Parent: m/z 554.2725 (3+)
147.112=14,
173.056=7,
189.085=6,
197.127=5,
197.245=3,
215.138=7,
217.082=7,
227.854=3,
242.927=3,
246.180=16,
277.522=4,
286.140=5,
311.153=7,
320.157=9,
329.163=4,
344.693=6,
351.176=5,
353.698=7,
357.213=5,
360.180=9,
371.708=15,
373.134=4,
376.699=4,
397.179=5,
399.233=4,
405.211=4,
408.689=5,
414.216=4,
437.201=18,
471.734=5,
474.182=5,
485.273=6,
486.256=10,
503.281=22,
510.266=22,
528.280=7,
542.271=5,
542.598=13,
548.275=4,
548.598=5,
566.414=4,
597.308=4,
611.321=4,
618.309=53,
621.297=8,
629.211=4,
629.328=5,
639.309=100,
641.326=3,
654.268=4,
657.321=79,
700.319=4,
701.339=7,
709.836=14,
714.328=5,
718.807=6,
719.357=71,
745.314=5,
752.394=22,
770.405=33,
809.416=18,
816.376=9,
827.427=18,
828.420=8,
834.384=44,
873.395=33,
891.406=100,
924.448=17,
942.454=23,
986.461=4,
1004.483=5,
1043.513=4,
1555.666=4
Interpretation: ELREELGDTDQEVK
P(correct): 99%
Molecular formula: C68H113N19O29
Mass error: +0.3 ppm
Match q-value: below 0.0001
Protein match: PAC2 family protein (FEAC_07250, A0A0D8FWE7)
Position in protein: 224-237
Protein's organism: Ferrimicrobium acidiphilum
Observed mass: 1659.796 Da
Order taken from the database: E1-L2, Q11-E12
Marked peaks:
| m/z | ion |
|---|---|
| 147.112 | y1 |
| 173.056 | int(GD) |
| 189.085 | int(DT-28) |
| 215.138 | a2 |
| 217.082 | int(DT) |
| 246.180 | y2 |
| 286.140 | int(LGD) |
| 320.157 | b5-18^2 |
| 329.163 | b5^2 |
| 351.176 | y6-18^2 |
| 357.213 | y3-18 |
| 360.180 | y6^2 |
| 373.134 | int(DQE) |
| 376.699 | b6-18^2 |
| 399.233 | b3 |
| 405.211 | b7-18^2 |
| 408.689 | y7-18^2 |
| 414.216 | b7^2 |
| 437.201 | y8-18^2 |
| 471.734 | b8^2 |
| 474.182 | int(TDQE) |
| 485.273 | y4-18 |
| 486.256 | y4-17 |
| 503.281 | y4 |
| 510.266 | b4-18 |
| 528.280 | b4 |
| 548.275 | p-18^3 |
| 548.598 | p-17^3 |
| 618.309 | y5 |
| 629.328 | a5 |
| 639.309 | b5-18 |
| 657.321 | b5 |
| 701.339 | y6-18 |
| 709.836 | y12^2 |
| 719.357 | y6 |
| 752.394 | b6-18 |
| 770.405 | b6 |
| 809.416 | b7-18 |
| 816.376 | y7-18 |
| 827.427 | b7 |
| 834.384 | y7 |
| 873.395 | y8-18 |
| 891.406 | y8 |
| 924.448 | b8-18 |
| 942.454 | b8 |
| 1004.483 | y9 |
| 1043.513 | b9 |

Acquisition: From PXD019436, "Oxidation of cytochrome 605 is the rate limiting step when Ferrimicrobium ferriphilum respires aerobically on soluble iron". Origin (species): Ferrimicrobium acidiphilum DSM 19497. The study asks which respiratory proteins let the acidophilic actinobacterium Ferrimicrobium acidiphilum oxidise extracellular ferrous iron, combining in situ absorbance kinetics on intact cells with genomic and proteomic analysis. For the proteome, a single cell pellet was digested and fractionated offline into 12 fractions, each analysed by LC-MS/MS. Sample details: strain: DSM 19497; material: cells. Peptides were produced with trypsin as the protease. Setup: Orbitrap Fusion, HCD.